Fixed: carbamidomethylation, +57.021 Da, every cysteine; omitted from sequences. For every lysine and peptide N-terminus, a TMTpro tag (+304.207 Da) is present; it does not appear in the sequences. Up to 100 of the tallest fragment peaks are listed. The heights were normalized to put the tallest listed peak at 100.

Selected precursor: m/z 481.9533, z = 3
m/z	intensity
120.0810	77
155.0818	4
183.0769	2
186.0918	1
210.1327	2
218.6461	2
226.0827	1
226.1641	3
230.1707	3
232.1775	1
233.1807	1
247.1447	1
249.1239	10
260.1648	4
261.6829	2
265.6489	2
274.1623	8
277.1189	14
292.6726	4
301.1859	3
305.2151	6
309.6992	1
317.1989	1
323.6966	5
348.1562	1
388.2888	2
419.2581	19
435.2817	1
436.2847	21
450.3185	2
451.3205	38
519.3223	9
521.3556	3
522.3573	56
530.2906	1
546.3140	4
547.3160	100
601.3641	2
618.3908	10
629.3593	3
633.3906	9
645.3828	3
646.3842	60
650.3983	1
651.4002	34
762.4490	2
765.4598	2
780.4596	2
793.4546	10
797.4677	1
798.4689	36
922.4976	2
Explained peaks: y1 +K (451.3205), y1++ (226.1641), y2 +A (522.3573), y2++ (261.6829), y3 +E (651.4002), y4 +F (798.4689), b1 +N (419.2581), b2 +Q (547.3160), b3 +V (646.3842), b4 +F (793.4546), b5 +E (922.4976), y3-H2O (633.3906), y3-H2O++ (317.1989), y4-H2O (780.4596), b2-NH3 (530.2906), b3-NH3 (629.3593), a2 (519.3223), a3 (618.3908), a4 (765.4598), internal VF (247.1447), internal FE-CO (249.1239), internal FE (277.1189), internal FEA (348.1562), F immonium (120.0810), tag ion (305.2151)
Putative IDs:
  NQVFEAK, 0.99
Molecular formula: C53[13C]14H108N12[15N]4O18
Theoretical neutral mass: 1442.8379 Da
Mass error: +0.1 ppm
Explained intensity: 85%
Bonds covered: 6 of 6
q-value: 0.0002
From protein: Glutathione S-transferase Mu 7 (Gstm7, Q80W21)
Species: Mus musculus
Precursor neutral mass: 1442.838 Da

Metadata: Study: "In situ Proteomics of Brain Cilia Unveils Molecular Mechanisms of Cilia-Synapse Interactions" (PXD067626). The sample was taken from Mus musculus. Cleaved with trypsin. Fragmentation was done with HCD.